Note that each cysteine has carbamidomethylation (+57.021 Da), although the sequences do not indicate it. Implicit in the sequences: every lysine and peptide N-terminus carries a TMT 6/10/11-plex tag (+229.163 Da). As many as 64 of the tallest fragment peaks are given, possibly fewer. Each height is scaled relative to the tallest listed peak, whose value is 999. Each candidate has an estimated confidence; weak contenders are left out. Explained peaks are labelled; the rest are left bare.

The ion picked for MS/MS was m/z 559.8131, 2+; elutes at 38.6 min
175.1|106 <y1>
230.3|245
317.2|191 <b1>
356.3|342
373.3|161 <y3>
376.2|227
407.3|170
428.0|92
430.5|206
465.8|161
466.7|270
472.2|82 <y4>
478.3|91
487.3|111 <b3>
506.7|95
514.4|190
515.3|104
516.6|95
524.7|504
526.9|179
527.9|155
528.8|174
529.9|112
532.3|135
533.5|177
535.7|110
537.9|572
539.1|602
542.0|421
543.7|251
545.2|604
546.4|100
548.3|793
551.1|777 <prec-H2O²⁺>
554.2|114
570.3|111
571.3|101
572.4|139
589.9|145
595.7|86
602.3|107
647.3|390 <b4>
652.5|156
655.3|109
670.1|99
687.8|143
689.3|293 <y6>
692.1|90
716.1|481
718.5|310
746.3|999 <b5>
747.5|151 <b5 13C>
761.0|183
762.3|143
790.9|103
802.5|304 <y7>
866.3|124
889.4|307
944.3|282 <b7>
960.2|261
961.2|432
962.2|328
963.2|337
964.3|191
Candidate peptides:
- SLGCVPTR (confidence 0.99)
PTMs: only the fixed ones
Mass error: -0.0 ppm
Matched intensity: 25%
Precursor neutral mass: 1117.612 Da

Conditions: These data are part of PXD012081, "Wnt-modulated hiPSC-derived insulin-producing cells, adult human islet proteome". This one is from Homo sapiens. Experimental condition: run type: fraction series; material: hiPSC-derived pancreatic endocrine cells and adult pancreatic islets (mixed in TMT pool); extract: basic pH reversed-phase peptide fraction. Enzymatic digestion was performed using trypsin. MS2 spectra: CID, acquired on Orbitrap Fusion. MS2 resolution: low (0.5 m/z tolerance).